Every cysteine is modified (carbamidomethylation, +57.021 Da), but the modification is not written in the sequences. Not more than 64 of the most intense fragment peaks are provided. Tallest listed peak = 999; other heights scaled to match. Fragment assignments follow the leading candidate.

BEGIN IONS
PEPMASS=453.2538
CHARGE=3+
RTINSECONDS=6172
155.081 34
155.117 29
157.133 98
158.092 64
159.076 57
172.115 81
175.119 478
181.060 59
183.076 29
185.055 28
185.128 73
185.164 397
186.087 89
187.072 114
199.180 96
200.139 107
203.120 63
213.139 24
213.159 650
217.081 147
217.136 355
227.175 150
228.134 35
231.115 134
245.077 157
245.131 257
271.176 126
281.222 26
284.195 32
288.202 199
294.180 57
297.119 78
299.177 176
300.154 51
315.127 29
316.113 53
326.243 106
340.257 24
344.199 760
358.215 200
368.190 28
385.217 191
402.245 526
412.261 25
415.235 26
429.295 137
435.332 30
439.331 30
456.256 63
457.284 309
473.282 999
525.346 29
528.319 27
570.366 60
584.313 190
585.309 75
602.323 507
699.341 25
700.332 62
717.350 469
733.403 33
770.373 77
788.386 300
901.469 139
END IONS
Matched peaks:
- 473.282: y(4)
- 344.199: b(3)
- 213.159: b(2)
- 402.245: y(3)
- 602.323: y(5)
- 175.119: y(1)
- 717.350: y(6)
- 185.164: a(2)
- 217.136: ML-CO internal
- 457.284: b(4)
- 788.386: y(7)
- 245.131: ML internal
- 358.215: MLL internal
- 288.202: y(2)
- 385.217: y(3)-NH3
- 584.313: y(5)-H2O
- 245.077: DE internal
- 227.175: LL internal
- 217.081: DE-CO internal
- 901.469: y(8)
- 231.115: VM internal
- 271.176: y(2)-NH3
- 187.072: AD internal
- 200.139: NI-CO internal
- 157.133: LA-CO internal
- 199.180: LL-CO internal
- 186.087: AN internal
- 297.119: EAN-H2O internal
- 770.373: y(7)-H2O
- 185.128: LA internal
- 158.092: y(1)-NH3
- 203.120: VM-CO internal
- 456.256: y(4)-NH3
- 570.366: b(5)
- 159.076: AD-CO internal
- 316.113: ADE internal
- 300.154: LAD internal
- 228.134: NI internal
- 315.127: EAN internal
- 699.341: y(6)-H2O
Best candidate: IVMLLADEANIR 0.99
PTMs: none | Monoisotopic mass: 1356.7435 Da | Precursor error: -2.9 ppm | Share of listed intensity explained: 88% | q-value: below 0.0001 | Protein's organism: Ruegeria pomeroyi | Residues the ladder does not order: I1-V2

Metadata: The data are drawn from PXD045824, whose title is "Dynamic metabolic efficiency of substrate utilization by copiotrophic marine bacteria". The study's record names Alteromonas macleodii and Ruegeria pomeroyi DSS-3. The sample: strain: DSS-3; material: cells; medium: acetate. Digestion was done with trypsin. MS used: Orbitrap Fusion.